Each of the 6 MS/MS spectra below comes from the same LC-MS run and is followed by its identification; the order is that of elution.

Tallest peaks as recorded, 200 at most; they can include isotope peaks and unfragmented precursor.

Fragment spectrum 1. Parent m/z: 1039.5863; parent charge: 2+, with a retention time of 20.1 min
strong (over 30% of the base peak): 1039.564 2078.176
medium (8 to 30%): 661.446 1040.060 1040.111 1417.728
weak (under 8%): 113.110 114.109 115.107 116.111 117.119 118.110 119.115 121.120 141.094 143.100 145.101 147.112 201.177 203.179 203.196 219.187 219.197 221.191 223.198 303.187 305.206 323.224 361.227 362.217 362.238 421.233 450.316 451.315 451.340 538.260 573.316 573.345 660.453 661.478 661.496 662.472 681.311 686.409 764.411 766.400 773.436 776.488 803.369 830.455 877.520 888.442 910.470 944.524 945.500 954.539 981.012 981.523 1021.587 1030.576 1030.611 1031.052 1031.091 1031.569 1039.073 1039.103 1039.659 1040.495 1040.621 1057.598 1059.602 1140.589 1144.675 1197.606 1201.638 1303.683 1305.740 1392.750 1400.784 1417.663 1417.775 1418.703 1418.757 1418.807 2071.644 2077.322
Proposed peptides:
1) [iTRAQ8plex]-GPNLSGNISGTDPLK[iTRAQ8plex], probability 99%
Chemical formula: C76[13C]14H152N24[15N]2O29; Matched intensity: 27%; Protein match: Metalloenzyme domain-containing protein (Ahy_A04g017392, A0A445DAV0); Stretches of unproven order: P2-N3, S9-G10, P13-L14
Ions assigned: 113.110 -> tag reporter, 114.109 -> tag reporter, 115.107 -> tag reporter, 116.111 -> tag reporter, 117.119 -> tag reporter, 118.110 -> tag reporter, 119.115 -> tag reporter, 121.120 -> tag reporter, 362.238 -> b1, 451.315 -> y1, 573.316 -> b3, 661.446 -> y3, 686.409 -> b4, 773.436 -> b5, 776.488 -> y4, 830.455 -> b6, 877.520 -> y5, 944.524 -> b7, 1021.587 -> y7, 1030.576 -> precursor-H2O++, 1031.091 -> precursor-NH3++, 1057.598 -> b8, 1201.638 -> b10, 1305.740 -> y10, 1392.750 -> y11, 1417.728 -> b12

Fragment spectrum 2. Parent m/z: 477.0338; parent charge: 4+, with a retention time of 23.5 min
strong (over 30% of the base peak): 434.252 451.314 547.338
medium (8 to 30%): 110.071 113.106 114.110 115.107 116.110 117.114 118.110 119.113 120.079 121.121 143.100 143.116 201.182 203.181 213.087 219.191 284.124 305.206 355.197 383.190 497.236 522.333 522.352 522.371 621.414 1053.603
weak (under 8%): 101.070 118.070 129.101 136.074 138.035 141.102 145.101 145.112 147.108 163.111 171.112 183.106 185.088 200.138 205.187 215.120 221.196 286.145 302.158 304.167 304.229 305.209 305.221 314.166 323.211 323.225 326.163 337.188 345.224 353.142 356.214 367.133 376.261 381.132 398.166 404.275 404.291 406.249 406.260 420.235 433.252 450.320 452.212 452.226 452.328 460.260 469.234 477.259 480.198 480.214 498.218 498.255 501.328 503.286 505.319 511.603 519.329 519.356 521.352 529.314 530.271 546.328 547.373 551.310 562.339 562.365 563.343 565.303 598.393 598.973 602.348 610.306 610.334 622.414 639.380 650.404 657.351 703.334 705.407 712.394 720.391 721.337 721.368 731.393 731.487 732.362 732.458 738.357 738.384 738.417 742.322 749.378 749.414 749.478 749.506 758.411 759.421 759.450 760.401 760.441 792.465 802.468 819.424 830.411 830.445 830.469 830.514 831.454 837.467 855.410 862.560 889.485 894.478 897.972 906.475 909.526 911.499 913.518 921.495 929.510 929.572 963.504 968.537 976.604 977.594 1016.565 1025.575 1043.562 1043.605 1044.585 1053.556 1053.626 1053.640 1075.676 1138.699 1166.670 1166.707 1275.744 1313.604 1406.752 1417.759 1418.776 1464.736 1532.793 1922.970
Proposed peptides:
1) [iTRAQ8plex]-EIPDAVNIQVAK[iTRAQ8plex], probability 99%
Chemical formula: C71[13C]14H145N21[15N]2O25; Matched intensity: 48%; Stretches of unproven order: P3-D4
Ions assigned: 101.070 -> immonium Q, 113.106 -> tag reporter, 114.110 -> tag reporter, 115.107 -> tag reporter, 116.110 -> tag reporter, 117.114 -> tag reporter, 118.110 -> tag reporter, 119.113 -> tag reporter, 121.121 -> tag reporter, 284.124 -> internal-PDA, 305.209 -> intact tag, 383.190 -> internal-PDAV, 406.260 -> a1, 434.252 -> b1, 451.314 -> y1, 497.236 -> internal-PDAVN, 505.319 -> y2-NH3, 522.352 -> y2, 547.338 -> b2, 621.414 -> y3, 622.414 -> y3 M+1, 732.458 -> y4-NH3, 749.478 -> y4, 759.421 -> b4, 830.445 -> b5, 862.560 -> y5, 911.499 -> b6-H2O, 929.510 -> b6, 976.604 -> y6, 1043.562 -> b7, 1075.676 -> y7

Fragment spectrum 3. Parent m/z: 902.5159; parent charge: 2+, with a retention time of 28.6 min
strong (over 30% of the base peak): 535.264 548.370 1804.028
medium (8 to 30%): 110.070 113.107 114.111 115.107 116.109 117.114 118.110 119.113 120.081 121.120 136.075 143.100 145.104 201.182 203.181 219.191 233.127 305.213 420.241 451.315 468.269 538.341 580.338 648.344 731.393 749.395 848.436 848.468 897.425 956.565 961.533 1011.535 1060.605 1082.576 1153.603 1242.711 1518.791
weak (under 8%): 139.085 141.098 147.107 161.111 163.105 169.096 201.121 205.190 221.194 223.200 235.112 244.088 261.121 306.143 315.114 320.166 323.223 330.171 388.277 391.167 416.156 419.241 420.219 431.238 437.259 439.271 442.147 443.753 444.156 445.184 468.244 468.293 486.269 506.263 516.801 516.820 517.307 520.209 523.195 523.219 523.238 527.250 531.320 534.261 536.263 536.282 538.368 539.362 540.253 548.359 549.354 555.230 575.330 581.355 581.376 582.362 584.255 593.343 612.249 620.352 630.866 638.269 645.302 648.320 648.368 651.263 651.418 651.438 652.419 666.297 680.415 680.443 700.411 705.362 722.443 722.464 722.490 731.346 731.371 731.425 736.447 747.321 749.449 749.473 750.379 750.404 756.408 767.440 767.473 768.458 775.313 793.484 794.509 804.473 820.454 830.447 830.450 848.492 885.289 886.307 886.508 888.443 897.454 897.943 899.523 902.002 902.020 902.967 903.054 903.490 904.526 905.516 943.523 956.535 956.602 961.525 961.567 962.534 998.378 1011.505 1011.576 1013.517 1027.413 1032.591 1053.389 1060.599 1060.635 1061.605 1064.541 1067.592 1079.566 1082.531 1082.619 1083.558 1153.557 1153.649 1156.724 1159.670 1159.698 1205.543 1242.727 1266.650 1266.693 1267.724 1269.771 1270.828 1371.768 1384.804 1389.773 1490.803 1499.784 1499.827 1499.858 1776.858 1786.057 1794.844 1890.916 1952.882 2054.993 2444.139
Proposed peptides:
1) [iTRAQ8plex]-DDLTVYAALSK[iTRAQ8plex], probability 99%
Chemical formula: C67[13C]14H134N18[15N]2O25; Matched intensity: 40%; Stretches of unproven order: none
Ions assigned: 113.107 -> tag reporter, 114.111 -> tag reporter, 115.107 -> tag reporter, 116.109 -> tag reporter, 117.114 -> tag reporter, 118.110 -> tag reporter, 119.113 -> tag reporter, 121.120 -> tag reporter, 136.075 -> immonium Y, 305.213 -> intact tag, 306.143 -> internal-YAA, 420.241 -> b1, 451.315 -> y1, 535.264 -> b2, 536.263 -> b2 M+1, 538.341 -> y2, 620.352 -> a3, 648.344 -> b3, 651.438 -> y3, 722.464 -> y4, 731.393 -> b4-H2O, 749.395 -> b4, 830.447 -> b5-H2O, 848.468 -> b5, 956.565 -> y6, 1011.535 -> b6, 1064.541 -> b7-H2O, 1082.576 -> b7, 1153.603 -> b8, 1266.693 -> b9, 1269.771 -> y9, 1384.804 -> y10, 1804.028 -> precursor

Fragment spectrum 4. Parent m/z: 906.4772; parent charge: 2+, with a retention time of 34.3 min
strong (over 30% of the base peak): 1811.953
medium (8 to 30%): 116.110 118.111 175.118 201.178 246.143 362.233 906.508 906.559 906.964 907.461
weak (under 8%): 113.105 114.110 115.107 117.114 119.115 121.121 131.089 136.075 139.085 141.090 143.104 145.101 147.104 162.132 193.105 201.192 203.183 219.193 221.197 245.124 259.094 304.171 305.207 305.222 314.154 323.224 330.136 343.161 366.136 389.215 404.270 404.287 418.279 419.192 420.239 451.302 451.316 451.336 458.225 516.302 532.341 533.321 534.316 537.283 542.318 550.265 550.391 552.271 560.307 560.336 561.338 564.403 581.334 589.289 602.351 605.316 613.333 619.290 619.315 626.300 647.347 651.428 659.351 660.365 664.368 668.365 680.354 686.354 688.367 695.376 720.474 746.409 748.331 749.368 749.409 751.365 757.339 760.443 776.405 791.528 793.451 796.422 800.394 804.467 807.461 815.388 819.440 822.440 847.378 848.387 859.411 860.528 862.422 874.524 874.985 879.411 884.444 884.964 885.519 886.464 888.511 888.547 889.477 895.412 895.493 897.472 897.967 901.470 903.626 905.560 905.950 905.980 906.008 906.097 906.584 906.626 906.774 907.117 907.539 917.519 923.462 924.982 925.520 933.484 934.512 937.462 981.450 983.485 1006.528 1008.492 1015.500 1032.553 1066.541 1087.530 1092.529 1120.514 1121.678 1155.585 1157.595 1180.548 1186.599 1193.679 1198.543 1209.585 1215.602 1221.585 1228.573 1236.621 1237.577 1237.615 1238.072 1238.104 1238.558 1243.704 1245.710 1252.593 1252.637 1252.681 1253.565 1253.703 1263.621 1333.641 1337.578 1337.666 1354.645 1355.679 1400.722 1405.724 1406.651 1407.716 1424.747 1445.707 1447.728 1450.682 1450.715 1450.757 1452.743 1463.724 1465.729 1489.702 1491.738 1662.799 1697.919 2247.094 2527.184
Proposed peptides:
1) [iTRAQ8plex]-GPTPFLFETEVDR, probability 90%
Chemical formula: C76[13C]7H126N19[15N]O25; Matched intensity: 34%; Stretches of unproven order: P2-T3, F7-E8, T9-E10, V11-D12
Ions assigned: 113.105 -> tag reporter, 114.110 -> tag reporter, 115.107 -> tag reporter, 116.110 -> tag reporter, 117.114 -> tag reporter, 118.111 -> tag reporter, 119.115 -> tag reporter, 121.121 -> tag reporter, 175.118 -> y1, 362.233 -> b1, 389.215 -> y3, 532.341 -> a3, 542.318 -> b3-H2O, 560.336 -> b3, 619.315 -> y5, 804.467 -> b5, 895.412 -> y7, 897.472 -> precursor-H2O++, 897.967 -> precursor-H2O++ M+1, 1008.492 -> y8, 1155.585 -> y9, 1252.637 -> y10, 1405.724 -> b10-H2O, 1450.715 -> y12, 1811.953 -> precursor

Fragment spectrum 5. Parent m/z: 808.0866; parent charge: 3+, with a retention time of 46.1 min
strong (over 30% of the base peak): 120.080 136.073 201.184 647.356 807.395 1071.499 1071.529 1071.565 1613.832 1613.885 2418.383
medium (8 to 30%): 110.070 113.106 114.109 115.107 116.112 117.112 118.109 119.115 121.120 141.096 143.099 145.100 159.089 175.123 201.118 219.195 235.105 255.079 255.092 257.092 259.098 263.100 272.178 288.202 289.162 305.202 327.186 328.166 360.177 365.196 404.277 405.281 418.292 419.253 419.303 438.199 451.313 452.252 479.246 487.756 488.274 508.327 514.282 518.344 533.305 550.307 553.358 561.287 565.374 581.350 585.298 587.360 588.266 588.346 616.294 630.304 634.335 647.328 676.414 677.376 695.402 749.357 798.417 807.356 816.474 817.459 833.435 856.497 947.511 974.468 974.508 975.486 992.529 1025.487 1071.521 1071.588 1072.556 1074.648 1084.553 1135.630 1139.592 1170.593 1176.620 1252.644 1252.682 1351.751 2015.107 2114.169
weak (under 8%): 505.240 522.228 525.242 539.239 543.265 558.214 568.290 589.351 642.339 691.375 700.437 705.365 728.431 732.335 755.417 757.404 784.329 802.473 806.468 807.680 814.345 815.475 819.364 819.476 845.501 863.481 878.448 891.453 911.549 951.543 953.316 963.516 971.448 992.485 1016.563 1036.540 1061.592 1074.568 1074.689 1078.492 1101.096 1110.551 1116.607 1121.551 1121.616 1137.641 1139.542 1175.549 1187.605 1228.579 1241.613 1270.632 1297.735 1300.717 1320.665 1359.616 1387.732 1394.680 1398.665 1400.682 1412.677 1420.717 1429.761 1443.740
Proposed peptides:
1) [iTRAQ8plex]-NNNPFTFLVPPQDSQMIR, probability 99%
Chemical formula: C101[13C]7H168N29[15N]O31S; Matched intensity: 19%; Stretches of unproven order: P4-F5, P11-Q12, S14-M16, I17-R18
Ions assigned: 113.106 -> tag reporter, 114.109 -> tag reporter, 115.107 -> tag reporter, 116.112 -> tag reporter, 117.112 -> tag reporter, 118.109 -> tag reporter, 119.115 -> tag reporter, 121.120 -> tag reporter, 288.202 -> y2, 419.253 -> b1, 533.305 -> b2, 630.304 -> b3-NH3, 634.335 -> y5, 642.339 -> y11++, 647.328 -> b3, 732.335 -> y6-NH3, 749.357 -> y6, 757.404 -> y13-H2O++, 891.453 -> b5, 974.468 -> y8, 974.508 -> b6-H2O, 975.486 -> b6-NH3, 992.529 -> b6, 1071.521 -> y9, 1121.551 -> b7-H2O, 1139.592 -> b7, 1170.593 -> y10, 1252.644 -> b8, 1351.751 -> b9

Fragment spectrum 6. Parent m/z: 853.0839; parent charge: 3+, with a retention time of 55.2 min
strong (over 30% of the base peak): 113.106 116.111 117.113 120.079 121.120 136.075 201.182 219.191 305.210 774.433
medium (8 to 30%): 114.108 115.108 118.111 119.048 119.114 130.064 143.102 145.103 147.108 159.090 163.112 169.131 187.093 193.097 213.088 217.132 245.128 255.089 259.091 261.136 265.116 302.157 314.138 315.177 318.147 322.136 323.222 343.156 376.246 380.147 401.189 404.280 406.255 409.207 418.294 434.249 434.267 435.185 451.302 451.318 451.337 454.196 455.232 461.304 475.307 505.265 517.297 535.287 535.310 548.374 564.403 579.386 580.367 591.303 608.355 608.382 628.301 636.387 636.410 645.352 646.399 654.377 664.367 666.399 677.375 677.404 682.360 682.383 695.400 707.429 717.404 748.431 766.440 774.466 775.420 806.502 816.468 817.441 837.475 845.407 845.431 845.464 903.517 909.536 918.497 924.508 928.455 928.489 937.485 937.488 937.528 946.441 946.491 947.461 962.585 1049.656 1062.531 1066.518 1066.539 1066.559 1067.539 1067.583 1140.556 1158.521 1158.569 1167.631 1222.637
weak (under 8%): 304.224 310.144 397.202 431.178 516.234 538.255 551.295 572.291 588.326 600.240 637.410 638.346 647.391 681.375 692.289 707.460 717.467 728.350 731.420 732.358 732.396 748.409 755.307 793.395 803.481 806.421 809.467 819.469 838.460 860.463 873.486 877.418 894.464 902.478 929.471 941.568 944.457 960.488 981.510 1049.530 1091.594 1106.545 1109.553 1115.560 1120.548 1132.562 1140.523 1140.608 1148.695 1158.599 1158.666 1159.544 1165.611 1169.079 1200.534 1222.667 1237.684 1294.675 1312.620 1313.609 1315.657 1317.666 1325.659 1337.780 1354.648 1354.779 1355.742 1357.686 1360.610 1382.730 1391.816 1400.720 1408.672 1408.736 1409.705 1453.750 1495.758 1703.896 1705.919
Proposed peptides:
1) [iTRAQ8plex]-ETFYTPDPVVGYTDYPFLE, probability 90%
Chemical formula: C115[13C]7H169N22[15N]O37; Matched intensity: 25%; Protein match: NADH:flavin oxidoreductase/NADH oxidase N-terminal domain-containing protein (Ahy_B06g085741, A0A444YVF5); Stretches of unproven order: P6-D7, P8-V10, G11-Y15, P16-E19
Ions assigned: 113.106 -> tag reporter, 114.108 -> tag reporter, 115.108 -> tag reporter, 116.111 -> tag reporter, 117.113 -> tag reporter, 118.111 -> tag reporter, 119.114 -> tag reporter, 121.120 -> tag reporter, 136.075 -> immonium Y, 310.144 -> internal-PDP, 314.138 -> internal-TPD, 380.147 -> internal-YTD, 406.255 -> a1, 409.207 -> internal-PDPV, 434.249 -> b1, 505.265 -> y4, 517.297 -> b2-H2O, 535.310 -> b2, 654.377 -> a3, 664.367 -> b3-H2O, 682.383 -> b3, 817.441 -> a4, 845.431 -> b4, 918.497 -> a5, 928.455 -> b5-H2O, 946.491 -> b5, 1140.556 -> b7-H2O, 1158.569 -> b7, 1453.750 -> b10

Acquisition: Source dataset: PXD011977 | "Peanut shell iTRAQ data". organism=Arachis hypogaea. Sample conditions: run type: fraction series; material: shell; extract: high-pH reversed-phase peptide fraction; itraq channels: mixed treatment conditions. The protease used was trypsin. Data acquired on TripleTOF 5600.